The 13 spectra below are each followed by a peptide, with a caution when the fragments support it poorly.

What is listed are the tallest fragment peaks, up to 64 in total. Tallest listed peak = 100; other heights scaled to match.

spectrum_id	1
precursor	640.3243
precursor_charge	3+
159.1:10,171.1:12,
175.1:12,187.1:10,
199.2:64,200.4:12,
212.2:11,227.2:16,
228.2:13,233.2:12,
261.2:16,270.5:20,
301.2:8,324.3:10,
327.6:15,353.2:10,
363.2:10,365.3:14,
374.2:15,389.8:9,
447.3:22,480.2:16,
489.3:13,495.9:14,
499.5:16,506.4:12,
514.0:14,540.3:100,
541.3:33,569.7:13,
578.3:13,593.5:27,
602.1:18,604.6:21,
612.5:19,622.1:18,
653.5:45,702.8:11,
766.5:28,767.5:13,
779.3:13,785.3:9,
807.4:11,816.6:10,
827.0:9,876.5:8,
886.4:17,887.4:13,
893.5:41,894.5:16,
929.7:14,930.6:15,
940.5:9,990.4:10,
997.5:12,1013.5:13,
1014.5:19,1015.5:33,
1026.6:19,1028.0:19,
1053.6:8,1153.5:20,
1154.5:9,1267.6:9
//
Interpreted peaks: 175.1 -> y1 +R | 540.3 -> y4 +PHM | 653.5 -> y5 +L | 766.5 -> y6 +L | 929.7 -> y7 +Y | 1026.6 -> y8 +P | 514.0 -> y8 2+ | 480.2 -> b4 | 593.5 -> b5 +L | 389.8 -> b7 2+ +AN | 893.5 -> b8 +D | 447.3 -> b8 2+ | 990.4 -> b9 +P | 495.9 -> b9 2+ | 1153.5 -> b10 +Y | 187.1 -> a2 | 541.3 -> y4 iso1 | 767.5 -> y6 iso1 | 894.5 -> b8 iso1 | 1154.5 -> b10 iso1
Ranked matches:
1. DVHQLANDPYLLPHMR [99%]
Monoisotopic mass: 1917.9520 Da
Termini: one end was not made by the enzyme

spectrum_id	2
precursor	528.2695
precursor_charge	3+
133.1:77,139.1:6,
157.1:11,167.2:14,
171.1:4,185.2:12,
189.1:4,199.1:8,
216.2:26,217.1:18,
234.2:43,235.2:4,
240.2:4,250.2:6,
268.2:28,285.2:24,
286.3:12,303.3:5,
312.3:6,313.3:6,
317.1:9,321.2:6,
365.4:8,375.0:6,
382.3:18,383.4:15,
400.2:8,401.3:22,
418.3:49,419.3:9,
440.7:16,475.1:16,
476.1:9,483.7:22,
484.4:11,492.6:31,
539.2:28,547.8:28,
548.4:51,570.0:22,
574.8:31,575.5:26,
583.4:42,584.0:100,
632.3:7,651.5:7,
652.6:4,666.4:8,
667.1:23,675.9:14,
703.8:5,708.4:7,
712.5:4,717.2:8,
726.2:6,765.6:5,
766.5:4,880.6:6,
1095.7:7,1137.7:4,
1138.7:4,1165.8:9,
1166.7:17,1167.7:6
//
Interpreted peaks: 133.1 -> y1 +N | 234.2 -> y2 +T | 321.2 -> y3 +S | 418.3 -> y4 +P | 285.2 -> b2 +RK | 382.3 -> b3 +P | 240.2 -> b4 2+ +P | 651.5 -> b6 +TA | 765.6 -> b7 +N | 440.7 -> b8 2+ +N | 547.8 -> b10 2+ +SQ | 1165.8 -> b11 +A | 583.4 -> b11 2+ | 726.2 -> b14 2+ +PST | 216.2 -> y2-H2O | 303.3 -> y3-H2O | 400.2 -> y4-H2O | 401.3 -> y4-NH3 | 268.2 -> b2-NH3 | 666.4 -> b13-H2O 2+ | 419.3 -> y4 iso1 | 652.6 -> b6 iso1
Ranked matches:
1. RKPPTANNSQAPSTN [99%]
Monoisotopic mass: 1581.7859 Da
Termini: one end was not made by the enzyme

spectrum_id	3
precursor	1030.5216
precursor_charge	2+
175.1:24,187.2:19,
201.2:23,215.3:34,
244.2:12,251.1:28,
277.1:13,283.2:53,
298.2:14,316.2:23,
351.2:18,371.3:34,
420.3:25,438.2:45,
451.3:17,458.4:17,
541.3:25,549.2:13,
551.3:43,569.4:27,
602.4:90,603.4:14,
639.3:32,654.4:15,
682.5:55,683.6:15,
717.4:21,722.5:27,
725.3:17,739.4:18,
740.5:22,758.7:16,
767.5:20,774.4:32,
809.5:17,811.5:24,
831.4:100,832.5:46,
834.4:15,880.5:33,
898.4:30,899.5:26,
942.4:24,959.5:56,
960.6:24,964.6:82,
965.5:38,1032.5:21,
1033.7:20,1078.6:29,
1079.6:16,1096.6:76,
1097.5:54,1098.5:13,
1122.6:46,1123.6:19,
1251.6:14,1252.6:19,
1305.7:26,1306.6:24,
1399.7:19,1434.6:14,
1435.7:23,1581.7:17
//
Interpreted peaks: 283.2 -> y2 +TY | 964.6 -> y9 | 251.1 -> b2 +LH | 639.3 -> b6 | 740.5 -> b7 +T | 811.5 -> b8 +A | 898.4 -> b9 +S | 1096.6 -> b11 +PT | 451.3 -> b4-H2O | 722.5 -> b7-H2O | 1078.6 -> b11-H2O | 880.5 -> b9-H2O or b18-H2O 2+ | 965.5 -> y9 iso1 | 1079.6 -> b11-H2O iso1 | 1097.5 -> b11 iso1
Ranked matches:
1. LHM(ox)AGLTASPTPPSSSIITY [90%]
Monoisotopic mass: 2059.0296 Da
Termini: one end was not made by the enzyme

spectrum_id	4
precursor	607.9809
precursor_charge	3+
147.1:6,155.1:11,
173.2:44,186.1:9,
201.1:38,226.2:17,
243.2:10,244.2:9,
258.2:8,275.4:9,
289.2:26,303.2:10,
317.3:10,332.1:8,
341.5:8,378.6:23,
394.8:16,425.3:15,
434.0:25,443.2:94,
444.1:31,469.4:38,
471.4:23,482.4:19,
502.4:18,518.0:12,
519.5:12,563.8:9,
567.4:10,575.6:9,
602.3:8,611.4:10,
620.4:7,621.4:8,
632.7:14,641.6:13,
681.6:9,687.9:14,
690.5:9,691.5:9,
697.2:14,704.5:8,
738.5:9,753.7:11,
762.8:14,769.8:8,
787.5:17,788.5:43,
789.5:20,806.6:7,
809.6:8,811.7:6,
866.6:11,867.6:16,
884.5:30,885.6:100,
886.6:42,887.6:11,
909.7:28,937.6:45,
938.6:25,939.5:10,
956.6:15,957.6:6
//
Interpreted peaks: 147.1 -> y1 +K | 519.5 -> y4 +NEQ(deam) | 620.4 -> y5 +T | 691.5 -> y6 +A | 788.5 -> y7 +P | 394.8 -> y7 2+ | 885.6 -> y8 +P | 443.2 -> y8 2+ | 956.6 -> y9 +A | 769.8 -> y15 2+ | 681.6 -> b6 | 341.5 -> b6 2+ | 738.5 -> b7 +G | 866.6 -> b8 +Q | 434.0 -> b8 2+ | 937.6 -> b9 +A | 469.4 -> b9 2+ | 518.0 -> b10 2+ +P | 258.2 -> y2-H2O | 502.4 -> y4-NH3 | 789.5 -> y7 iso1 | 886.6 -> y8 iso1 | 938.6 -> b9 iso1 | 957.6 -> y9 iso1
Ranked matches:
1. RKPPAMGQAPPATNEQ(deam)K [55%]
2. RKPPAMGQAPPATN(deam)EQK [40%]
Localization is not certain.

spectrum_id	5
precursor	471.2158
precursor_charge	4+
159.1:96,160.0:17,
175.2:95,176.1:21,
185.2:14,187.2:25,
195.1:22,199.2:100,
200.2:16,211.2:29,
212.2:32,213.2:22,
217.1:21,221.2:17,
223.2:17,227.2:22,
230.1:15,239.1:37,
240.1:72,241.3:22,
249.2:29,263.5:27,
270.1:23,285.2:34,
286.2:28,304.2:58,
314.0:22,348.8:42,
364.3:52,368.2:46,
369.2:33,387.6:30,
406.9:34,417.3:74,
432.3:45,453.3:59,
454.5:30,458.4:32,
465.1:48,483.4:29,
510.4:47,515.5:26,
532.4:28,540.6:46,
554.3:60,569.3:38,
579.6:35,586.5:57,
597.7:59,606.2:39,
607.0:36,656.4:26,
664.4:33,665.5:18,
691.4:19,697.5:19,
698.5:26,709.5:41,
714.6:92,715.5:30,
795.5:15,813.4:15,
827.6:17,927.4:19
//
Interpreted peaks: 175.2 -> y1 +R | 304.2 -> y2 +E | 432.3 -> y3 +Q | 569.3 -> y4 +H | 698.5 -> y5 +E | 813.4 -> y6 +D | 465.1 -> y7 2+ +N(deam) | 227.2 -> b2 +LI | 364.3 -> b3 +H | 691.4 -> b6-H2O | 199.2 -> a2
Ranked matches:
1. LIHTEDPFN(deam)DEHQER at M+1 [85%]
2. something unlisted [15%]
Monoisotopic mass: 1879.8337 Da

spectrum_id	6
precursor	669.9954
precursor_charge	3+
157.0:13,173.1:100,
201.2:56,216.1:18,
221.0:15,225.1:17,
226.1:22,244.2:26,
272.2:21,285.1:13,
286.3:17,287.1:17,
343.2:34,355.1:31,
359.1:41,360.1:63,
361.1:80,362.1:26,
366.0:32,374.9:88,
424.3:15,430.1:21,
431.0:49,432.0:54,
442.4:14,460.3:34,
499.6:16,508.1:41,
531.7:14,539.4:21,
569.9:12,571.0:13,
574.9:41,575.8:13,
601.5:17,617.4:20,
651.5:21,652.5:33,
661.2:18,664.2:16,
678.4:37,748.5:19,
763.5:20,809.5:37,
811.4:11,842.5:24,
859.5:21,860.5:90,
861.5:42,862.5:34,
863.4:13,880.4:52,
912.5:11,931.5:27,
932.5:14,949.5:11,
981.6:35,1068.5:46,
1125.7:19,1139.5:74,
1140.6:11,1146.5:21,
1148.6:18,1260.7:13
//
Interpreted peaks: 860.5 -> y7 | 931.5 -> y8 +A | 1068.5 -> y9 +H | 1139.5 -> y10 +A | 343.2 -> b4 | 539.4 -> b10 2+ | 574.9 -> b11 2+ +A | 842.5 -> y7-H2O | 664.2 -> parent-H2O 3+ | 861.5 -> y7 iso1 | 1140.6 -> y10 iso1
Ranked matches:
1. GSQ(-nh3)SYYTVAHAISERVEK [25%]
2. something unlisted [75%]

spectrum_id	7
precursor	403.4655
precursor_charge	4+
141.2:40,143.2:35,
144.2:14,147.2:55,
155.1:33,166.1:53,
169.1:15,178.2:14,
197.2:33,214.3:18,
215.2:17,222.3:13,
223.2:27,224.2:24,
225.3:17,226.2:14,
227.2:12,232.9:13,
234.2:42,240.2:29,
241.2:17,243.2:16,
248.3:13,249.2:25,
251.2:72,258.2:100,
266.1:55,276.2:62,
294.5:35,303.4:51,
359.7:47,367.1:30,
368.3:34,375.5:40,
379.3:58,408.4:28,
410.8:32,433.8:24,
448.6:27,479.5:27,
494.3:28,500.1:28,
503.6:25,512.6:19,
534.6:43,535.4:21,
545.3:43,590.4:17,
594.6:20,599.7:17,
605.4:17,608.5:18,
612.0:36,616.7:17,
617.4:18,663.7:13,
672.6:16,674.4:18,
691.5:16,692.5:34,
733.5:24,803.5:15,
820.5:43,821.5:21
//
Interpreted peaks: 147.2 -> y1 +K | 276.2 -> y2 +E | 733.5 -> y5 +WRD | 820.5 -> y6 +S | 410.8 -> y6 2+ | 503.6 -> y7 2+ +K(cam) | 251.2 -> b2 +IH | 379.3 -> b3 +Q | 223.2 -> a2 | 821.5 -> y6 iso1
Ranked matches:
1. IHQLNK(cam)SWRDEK [75%]
2. something unlisted [25%]

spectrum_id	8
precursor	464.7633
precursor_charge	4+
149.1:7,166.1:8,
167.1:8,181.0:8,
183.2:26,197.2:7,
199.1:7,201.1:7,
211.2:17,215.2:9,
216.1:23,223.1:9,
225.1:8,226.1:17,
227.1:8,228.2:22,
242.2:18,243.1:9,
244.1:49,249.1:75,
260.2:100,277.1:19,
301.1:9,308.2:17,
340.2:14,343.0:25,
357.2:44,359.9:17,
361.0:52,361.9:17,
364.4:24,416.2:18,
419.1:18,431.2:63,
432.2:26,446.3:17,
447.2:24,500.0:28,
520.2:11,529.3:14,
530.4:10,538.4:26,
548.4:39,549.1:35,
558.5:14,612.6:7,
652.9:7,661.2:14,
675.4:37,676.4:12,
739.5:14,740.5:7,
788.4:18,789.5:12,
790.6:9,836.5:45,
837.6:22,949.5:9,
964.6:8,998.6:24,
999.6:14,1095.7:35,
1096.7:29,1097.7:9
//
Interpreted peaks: 260.2 -> y2 +LK | 538.4 -> y4 +YD | 675.4 -> y5 +H | 788.4 -> y6 +I | 998.6 -> y8 +PI | 500.0 -> y8 2+ | 1095.7 -> y9 +P | 548.4 -> y9 2+ | 612.6 -> y10 2+ +K | 277.1 -> b2 +YL | 520.2 -> b4 +NE | 242.2 -> y2-H2O | 249.1 -> a2 | 676.4 -> y5 iso1 | 789.5 -> y6 iso1 | 999.6 -> y8 iso1 | 1096.7 -> y9 iso1
Ranked matches:
1. YLNEIKPPIIHYDLK [99%]
Monoisotopic mass: 1855.0244 Da

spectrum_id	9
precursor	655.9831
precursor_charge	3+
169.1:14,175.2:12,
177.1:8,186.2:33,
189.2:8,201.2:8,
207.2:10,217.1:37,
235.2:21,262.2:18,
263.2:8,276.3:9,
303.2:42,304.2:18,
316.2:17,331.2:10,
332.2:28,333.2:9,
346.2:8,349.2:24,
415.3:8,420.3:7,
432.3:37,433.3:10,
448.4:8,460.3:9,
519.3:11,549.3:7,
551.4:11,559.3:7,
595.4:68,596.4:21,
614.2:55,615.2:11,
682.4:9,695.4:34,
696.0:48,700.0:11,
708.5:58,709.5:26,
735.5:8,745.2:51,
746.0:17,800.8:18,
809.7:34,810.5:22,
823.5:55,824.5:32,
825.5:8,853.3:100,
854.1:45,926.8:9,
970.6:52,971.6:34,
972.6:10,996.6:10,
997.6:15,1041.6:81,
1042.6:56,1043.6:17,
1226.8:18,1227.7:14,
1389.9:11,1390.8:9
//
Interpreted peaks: 175.2 -> y1 +R | 303.2 -> y2 +Q | 432.3 -> y3 +E | 595.4 -> y4 +Y | 708.5 -> y5 +L | 823.5 -> y6 +D | 970.6 -> y7 +F | 1041.6 -> y8 +A | 1226.8 -> y9 +K(cam) | 614.2 -> y9 2+ | 1389.9 -> y10 +Y | 695.4 -> y10 2+ | 745.2 -> y11 2+ +V | 809.7 -> y12 2+ +E | 853.3 -> y13 2+ +S | 926.8 -> y14 2+ +F | 262.2 -> b3 +GGF | 349.2 -> b4 +S | 996.6 -> b9 | 415.3 -> y3-NH3 | 331.2 -> b4-H2O | 460.3 -> b5-H2O | 559.3 -> b6-H2O | 549.3 -> a6 | 433.3 -> y3 iso1 | 596.4 -> y4 iso1 | 709.5 -> y5 iso1 | 824.5 -> y6 iso1 | 971.6 -> y7 iso1 | 1042.6 -> y8 iso1 | 1227.7 -> y9 iso1 | 1390.8 -> y10 iso1
Ranked matches:
1. GGFSEVYK(cam)AFDLYEQR [75%]
2. something unlisted [25%]

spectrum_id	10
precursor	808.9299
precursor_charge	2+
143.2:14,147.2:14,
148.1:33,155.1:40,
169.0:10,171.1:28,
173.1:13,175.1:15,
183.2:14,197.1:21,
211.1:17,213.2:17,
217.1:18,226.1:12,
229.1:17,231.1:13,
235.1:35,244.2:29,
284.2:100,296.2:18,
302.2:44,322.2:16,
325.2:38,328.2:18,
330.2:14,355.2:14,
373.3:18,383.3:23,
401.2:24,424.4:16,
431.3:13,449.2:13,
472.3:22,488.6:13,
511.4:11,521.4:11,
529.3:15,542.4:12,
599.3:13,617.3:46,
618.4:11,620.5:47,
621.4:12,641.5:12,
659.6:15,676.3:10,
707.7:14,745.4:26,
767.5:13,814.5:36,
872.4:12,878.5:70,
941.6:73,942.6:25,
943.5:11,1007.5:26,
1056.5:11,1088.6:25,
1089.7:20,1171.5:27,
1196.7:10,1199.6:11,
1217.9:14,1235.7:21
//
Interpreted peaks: 148.1 -> y1 +E | 235.1 -> y2 +S | 322.2 -> y3 +S | 617.3 -> y6 +PVV | 745.4 -> y7 +K | 941.6 -> y9 +PV | 1088.6 -> y10 +F | 173.1 -> b2 +AT | 302.2 -> b3 +E | 401.2 -> b4 +V | 529.3 -> b5 +Q | 676.3 -> b6 +F | 872.4 -> b8 +PV | 1196.7 -> b11 +KPV | 217.1 -> y2-H2O | 599.3 -> y6-H2O | 155.1 -> b2-H2O | 284.2 -> b3-H2O | 383.3 -> b4-H2O | 511.4 -> b5-H2O | 373.3 -> a4 or y7 2+ | 618.4 -> y6 iso1 | 942.6 -> y9 iso1 | 1089.7 -> y10 iso1
Ranked matches:
1. ATEVQFPVKPVVSSE [99%]
Monoisotopic mass: 1615.8457 Da
Termini: one end was not made by the enzyme

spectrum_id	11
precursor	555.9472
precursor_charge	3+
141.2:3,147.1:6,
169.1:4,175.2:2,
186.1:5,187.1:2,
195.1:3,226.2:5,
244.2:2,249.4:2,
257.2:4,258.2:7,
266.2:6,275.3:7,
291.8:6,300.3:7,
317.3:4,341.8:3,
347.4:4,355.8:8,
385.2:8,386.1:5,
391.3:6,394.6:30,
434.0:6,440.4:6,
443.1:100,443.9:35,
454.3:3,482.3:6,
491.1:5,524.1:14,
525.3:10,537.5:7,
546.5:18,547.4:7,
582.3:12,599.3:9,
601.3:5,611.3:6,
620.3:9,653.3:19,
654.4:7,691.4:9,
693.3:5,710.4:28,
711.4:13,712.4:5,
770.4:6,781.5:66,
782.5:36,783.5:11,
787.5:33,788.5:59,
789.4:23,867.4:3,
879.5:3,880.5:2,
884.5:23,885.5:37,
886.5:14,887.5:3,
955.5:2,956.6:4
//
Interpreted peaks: 147.1 -> y1 +K | 275.3 -> y2 +Q | 620.3 -> y5 +TN(deam)E | 691.4 -> y6 +A | 788.5 -> y7 +P | 394.6 -> y7 2+ | 885.5 -> y8 +P | 443.1 -> y8 2+ | 956.6 -> y9 +A | 226.2 -> b2 +KP | 525.3 -> b5 +PAM | 582.3 -> b6 +G | 291.8 -> b6 2+ | 710.4 -> b7 +Q | 355.8 -> b7 2+ | 781.5 -> b8 +A | 391.3 -> b8 2+ | 524.1 -> b11 2+ +PPA | 257.2 -> y2-H2O | 770.4 -> y7-H2O | 867.4 -> y8-H2O | 693.3 -> b7-NH3 | 711.4 -> b7 iso1 | 782.5 -> b8 iso1 | 789.4 -> y7 iso1 | 886.5 -> y8 iso1
Ranked matches:
1. KPPAMGQAPPATN(deam)EQK [95%]
Monoisotopic mass: 1664.8192 Da

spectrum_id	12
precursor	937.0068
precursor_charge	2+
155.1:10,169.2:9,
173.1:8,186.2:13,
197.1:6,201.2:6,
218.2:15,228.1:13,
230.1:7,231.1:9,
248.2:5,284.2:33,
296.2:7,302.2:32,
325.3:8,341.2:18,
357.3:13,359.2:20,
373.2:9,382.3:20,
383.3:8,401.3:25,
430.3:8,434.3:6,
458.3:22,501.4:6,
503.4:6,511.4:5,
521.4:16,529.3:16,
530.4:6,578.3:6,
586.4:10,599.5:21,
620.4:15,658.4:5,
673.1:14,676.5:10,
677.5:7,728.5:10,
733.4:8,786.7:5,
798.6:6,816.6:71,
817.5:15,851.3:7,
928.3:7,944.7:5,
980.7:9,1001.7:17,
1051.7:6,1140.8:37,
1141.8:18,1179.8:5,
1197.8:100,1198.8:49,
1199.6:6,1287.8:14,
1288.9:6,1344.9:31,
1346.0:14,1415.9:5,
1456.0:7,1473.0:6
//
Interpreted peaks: 218.2 -> y2 +AK | 434.3 -> y4 +SE | 521.4 -> y5 +S | 620.4 -> y6 +V | 816.6 -> y8 +PV | 1001.7 -> y9 +K(cam) | 1197.8 -> y11 +PV | 599.5 -> y11 2+ | 1344.9 -> y12 +F | 673.1 -> y12 2+ | 1473.0 -> y13 +Q | 786.7 -> y14 2+ +V | 851.3 -> y15 2+ +E | 173.1 -> b2 +AT | 302.2 -> b3 +E | 401.3 -> b4 +V | 529.3 -> b5 +Q | 676.5 -> b6 +F | 201.2 -> y2-NH3 | 503.4 -> y5-H2O | 798.6 -> y8-H2O | 1179.8 -> y11-H2O | 1456.0 -> y13-NH3 | 155.1 -> b2-H2O | 284.2 -> b3-H2O | 511.4 -> b5-H2O | 658.4 -> b6-H2O | 373.2 -> a4 | 928.3 -> parent-H2O 2+ | 530.4 -> b5 iso1 | 817.5 -> y8 iso1 | 1198.8 -> y11 iso1 | 1346.0 -> y12 iso1
Ranked matches:
1. ATEVQFPVK(cam)PVVSSEAK [90%]
Monoisotopic mass: 1871.9993 Da

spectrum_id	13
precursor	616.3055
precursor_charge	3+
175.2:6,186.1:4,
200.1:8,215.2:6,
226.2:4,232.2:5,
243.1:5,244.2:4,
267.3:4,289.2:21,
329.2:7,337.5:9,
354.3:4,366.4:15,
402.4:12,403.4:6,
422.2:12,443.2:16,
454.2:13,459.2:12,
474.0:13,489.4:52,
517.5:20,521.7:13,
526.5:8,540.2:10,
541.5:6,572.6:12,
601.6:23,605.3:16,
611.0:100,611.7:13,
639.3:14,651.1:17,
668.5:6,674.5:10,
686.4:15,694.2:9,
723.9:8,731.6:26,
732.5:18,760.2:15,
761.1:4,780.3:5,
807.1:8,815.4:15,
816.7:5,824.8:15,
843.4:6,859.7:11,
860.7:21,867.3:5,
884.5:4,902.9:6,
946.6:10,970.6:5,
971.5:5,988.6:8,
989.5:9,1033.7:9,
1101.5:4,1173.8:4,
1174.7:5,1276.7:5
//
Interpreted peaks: 175.2 -> y1 +R | 232.2 -> y2 +G | 289.2 -> y3 +G | 402.4 -> y4 +I | 489.4 -> y5 +S | 674.5 -> y6 +K(cam) | 731.6 -> y7 +G | 366.4 -> y7 2+ | 946.6 -> y9 +SQ | 474.0 -> y9 2+ | 1033.7 -> y10 +S | 517.5 -> y10 2+ | 1276.7 -> y12 +NE | 760.2 -> y14 2+ +NQ | 824.8 -> y15 2+ +E | 200.1 -> b2 +KA | 329.2 -> b3 +E | 443.2 -> b4 +N | 988.6 -> b9 | 215.2 -> y2-NH3 | 668.5 -> b6-NH3 | 884.5 -> b8-NH3 | 970.6 -> b9-H2O | 859.7 -> y8 or y16 2+
Ranked matches:
1. KAENQNESSQGK(cam)SIGGR [75%]
2. something unlisted [25%]

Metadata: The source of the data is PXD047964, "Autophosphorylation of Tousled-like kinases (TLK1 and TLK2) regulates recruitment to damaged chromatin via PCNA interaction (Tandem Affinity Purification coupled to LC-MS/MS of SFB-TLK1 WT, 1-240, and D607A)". Sample: Homo sapiens. Proteins were digested with trypsin. Tandem mass spectra were obtained on Orbitrap Fusion Lumos. The fragment scans are low resolution (about ±0.5 m/z).